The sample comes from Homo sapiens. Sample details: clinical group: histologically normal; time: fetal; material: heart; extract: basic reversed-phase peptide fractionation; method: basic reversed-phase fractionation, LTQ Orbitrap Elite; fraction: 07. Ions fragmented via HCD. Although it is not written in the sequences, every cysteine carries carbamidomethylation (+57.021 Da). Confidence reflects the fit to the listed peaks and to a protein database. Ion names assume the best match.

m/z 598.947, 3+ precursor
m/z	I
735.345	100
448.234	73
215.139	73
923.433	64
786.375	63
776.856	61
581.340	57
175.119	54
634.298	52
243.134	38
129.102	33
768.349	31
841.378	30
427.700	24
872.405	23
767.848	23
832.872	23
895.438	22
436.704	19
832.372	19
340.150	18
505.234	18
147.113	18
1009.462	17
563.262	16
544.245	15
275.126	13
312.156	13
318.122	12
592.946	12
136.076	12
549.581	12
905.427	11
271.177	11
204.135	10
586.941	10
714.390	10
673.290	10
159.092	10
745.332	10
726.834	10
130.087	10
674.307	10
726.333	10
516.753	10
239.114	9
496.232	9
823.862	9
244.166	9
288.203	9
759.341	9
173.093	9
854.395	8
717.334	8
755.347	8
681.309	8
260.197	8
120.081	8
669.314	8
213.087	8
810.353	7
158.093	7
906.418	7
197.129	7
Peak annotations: {"y1": 175.119, "y3": 448.234, "y4": 563.262, "y5": 634.298, "y6": 735.345, "y7": 872.405, "y7²⁺": 436.704, "y8": 1009.462, "y8²⁺": 505.234, "y11²⁺": 669.314, "y12²⁺": 726.333, "y13²⁺": 776.856, "y14²⁺": 841.378, "b2": 243.134, "b7": 786.375, "b8": 923.433, "b12²⁺": 674.307, "y1-NH3": 158.093, "y2-NH3": 318.122, "y6-H2O": 717.334, "y7-H2O": 854.395, "y7-H2O²⁺": 427.700, "y8-H2O²⁺": 496.232, "y13-H2O²⁺": 767.848, "y14-H2O²⁺": 832.372, "y14-NH3²⁺": 832.872, "b8-H2O": 905.427, "a2": 215.139, "a8": 895.438, "prec-H2O³⁺": 592.946, "internal-TA": 173.093, "internal-HT": 239.114, "internal-HH": 275.126, "y12²⁺ isotope": 726.834, "y13-H2O²⁺ isotope": 768.349}
Sequence: LETNGRDHHTADLCR, very strong
Modifications: only the fixed ones | Chemical formula: C71H115N27O26S | Matched intensity: 73% | Bond coverage: 11 of 14 | Protein: Protein-glutamine gamma-glutamyltransferase 2 (TGM2, P21980) | Residues: 14-28 | Organism: Homo sapiens | Measured neutral mass: 1793.819 Da | Order taken from the database: G5-D7, L13-C14